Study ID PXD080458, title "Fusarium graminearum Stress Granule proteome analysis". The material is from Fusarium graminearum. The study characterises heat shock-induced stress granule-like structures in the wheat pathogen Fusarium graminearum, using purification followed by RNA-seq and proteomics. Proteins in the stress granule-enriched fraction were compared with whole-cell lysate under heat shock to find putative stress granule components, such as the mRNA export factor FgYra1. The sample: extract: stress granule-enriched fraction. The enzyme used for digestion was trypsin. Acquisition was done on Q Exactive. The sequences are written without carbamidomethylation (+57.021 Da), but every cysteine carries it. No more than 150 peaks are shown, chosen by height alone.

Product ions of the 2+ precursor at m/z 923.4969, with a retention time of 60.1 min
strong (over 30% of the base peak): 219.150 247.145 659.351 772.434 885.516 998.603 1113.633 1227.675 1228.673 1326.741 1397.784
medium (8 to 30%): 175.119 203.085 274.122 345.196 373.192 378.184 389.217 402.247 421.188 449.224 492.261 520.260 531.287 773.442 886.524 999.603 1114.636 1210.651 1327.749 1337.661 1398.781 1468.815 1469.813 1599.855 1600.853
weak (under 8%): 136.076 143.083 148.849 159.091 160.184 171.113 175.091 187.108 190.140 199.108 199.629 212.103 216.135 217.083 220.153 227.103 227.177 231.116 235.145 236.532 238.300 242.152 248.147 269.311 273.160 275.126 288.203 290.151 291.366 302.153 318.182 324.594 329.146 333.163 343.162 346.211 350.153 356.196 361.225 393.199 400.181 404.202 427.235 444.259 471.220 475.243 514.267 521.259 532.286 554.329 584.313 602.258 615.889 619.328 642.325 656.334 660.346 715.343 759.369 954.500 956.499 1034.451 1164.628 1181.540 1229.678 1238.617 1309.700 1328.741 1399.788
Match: FVMAAVNDIIIQENLR 0.99
Mods: none
Bond coverage: 14 of 15
From protein: Uncharacterized protein (FUG_LOCUS407374, A0A2H3HBK8)
Residues: 333-348
Measured neutral mass: 1844.979 Da
Peak assignments: 175.119 is y1, 288.203 is y2, 402.247 is y3, 531.287 is y4, 659.351 is y5, 772.434 is y6, 885.516 is y7, 998.603 is y8, 1113.633 is y9, 1227.675 is y10, 1326.741 is y11, 1397.784 is y12, 1468.815 is y13, 1599.855 is y14, 247.145 is b2, 378.184 is b3, 449.224 is b4, 520.260 is b5, 619.328 is b6, 514.267 is y4-NH3, 642.325 is y5-NH3, 1210.651 is y10-NH3, 1309.700 is y11-NH3, 219.150 is a2, 143.083 is int(AA), 171.113 is int(AV), 175.091 is int(MA-CO), 203.085 is int(MA), 227.177 is int(II), 231.116 is int(VM), 242.152 is int(IQ), 274.122 is int(MAA), 302.153 is int(VMA), 329.146 is int(VND), 343.162 is int(NDI), 356.196 is int(AAVN), 373.192 is int(VMAA), 400.181 is int(AVND), 220.153 is a2 iso1, 248.147 is b2 iso1, 275.126 is int(MAA) iso1, 521.259 is b5 iso1, 532.286 is y4 iso1, 773.442 is y6 iso1, 886.524 is y7 iso1, 999.603 is y8 iso1, 1114.636 is y9 iso1, 1228.673 is y10 iso1, 1229.678 is y10 iso2, 1327.749 is y11 iso1, 1398.781 is y12 iso1, 1399.788 is y12 iso2, 1469.813 is y13 iso1, 1600.853 is y14 iso1